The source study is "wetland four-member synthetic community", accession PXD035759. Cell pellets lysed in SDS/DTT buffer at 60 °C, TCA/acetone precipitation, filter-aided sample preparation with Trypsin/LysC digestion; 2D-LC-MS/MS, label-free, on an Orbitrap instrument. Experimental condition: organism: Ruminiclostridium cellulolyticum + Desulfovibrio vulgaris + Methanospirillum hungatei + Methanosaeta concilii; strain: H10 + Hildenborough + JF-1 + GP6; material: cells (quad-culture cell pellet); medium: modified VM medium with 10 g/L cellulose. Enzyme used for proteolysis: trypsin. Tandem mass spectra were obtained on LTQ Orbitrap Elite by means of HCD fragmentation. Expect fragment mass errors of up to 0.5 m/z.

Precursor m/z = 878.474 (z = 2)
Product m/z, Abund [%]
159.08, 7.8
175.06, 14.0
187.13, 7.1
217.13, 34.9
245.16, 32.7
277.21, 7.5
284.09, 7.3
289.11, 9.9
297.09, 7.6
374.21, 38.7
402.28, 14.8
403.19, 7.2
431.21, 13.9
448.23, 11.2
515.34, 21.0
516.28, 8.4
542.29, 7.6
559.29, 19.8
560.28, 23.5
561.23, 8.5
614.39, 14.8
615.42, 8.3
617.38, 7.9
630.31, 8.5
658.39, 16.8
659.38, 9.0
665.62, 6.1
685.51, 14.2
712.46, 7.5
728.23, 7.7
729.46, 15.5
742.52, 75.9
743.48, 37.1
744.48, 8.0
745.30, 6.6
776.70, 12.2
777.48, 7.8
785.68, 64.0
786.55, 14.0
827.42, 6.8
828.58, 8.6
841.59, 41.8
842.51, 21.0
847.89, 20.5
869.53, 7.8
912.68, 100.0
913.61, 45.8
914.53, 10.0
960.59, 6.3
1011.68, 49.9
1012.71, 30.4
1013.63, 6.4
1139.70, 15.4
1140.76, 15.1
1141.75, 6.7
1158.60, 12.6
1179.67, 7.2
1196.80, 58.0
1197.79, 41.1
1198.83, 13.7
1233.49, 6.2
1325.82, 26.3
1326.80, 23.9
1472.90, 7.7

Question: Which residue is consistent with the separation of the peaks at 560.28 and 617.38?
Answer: gap=57.10; residue=glycine (G); residue mass=57.02

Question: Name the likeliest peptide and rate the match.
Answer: GEPFEGQVAVGAVILNR (confident)

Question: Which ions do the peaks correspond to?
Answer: a2 159.08; y1 175.06; b2 187.13; b3 284.09; y2 289.11; y3 402.28; b4 431.21; y4 515.34; y4 isotope 516.28; b5-18 542.29; b5 560.28; b5 isotope 561.23; y5 614.39; b6 617.38; y6 685.51; y7 742.52; y7 isotope 743.48; y15-18^2+ 776.70; y15^2+ 785.68; b8-17 827.42; y8 841.59; y8 isotope 842.51; p-18^2+ 869.53; y9 912.68; y9 isotope 913.61; y10 1011.68; y10 isotope 1012.71; y11 1139.70; y12-17 1179.67; y12 1196.80; y12 isotope 1197.79; y13 1325.82; y13 isotope 1326.80; y14 1472.90

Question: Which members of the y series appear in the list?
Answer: y1, y2, y3, y4, y5, y6, y7, y8, y9, y10, y11, y12, y13, y14 and y15.

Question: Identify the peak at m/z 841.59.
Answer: Peak at m/z 841.59, assigned y8: the last 8 residues (VGAVILNR), charge 1+.